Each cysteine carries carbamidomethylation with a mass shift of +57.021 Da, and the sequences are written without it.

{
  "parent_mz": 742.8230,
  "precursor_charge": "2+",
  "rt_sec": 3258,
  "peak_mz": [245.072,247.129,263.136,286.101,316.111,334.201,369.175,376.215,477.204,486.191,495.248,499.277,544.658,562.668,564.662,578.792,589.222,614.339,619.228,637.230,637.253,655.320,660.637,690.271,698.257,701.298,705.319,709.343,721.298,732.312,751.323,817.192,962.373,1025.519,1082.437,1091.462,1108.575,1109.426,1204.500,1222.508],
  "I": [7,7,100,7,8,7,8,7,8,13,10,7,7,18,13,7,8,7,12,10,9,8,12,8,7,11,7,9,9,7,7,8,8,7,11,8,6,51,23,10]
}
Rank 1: ESFSADLDDEIPF (prob. 90%)
Monoisotopic mass: 1483.6355 Da | Precursor mass error: -2.7 ppm | Cleavages seen: 3 of 12 | From protein: Single-stranded DNA-binding protein (ssb, Q9A894) | Residues: 155-167 | Order not fixed by the main ion series: E1-D6, L7-E10, P12-F13
Marked peaks:
263.14	y2
1109.43	b10
1204.50	b11-H2O
619.23	b6-H2O
1222.51	b11
637.25	b6
962.37	b9-H2O
732.31	b7-H2O

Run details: Source organism: Caulobacter vibrioides NA1000. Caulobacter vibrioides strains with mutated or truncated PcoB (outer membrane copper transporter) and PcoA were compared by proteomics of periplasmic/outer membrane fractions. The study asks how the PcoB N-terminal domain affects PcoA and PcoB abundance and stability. The sample: strain: NA1000; medium: PYE. Cleaved with trypsin. Mass spectrometer: timsTOF Pro.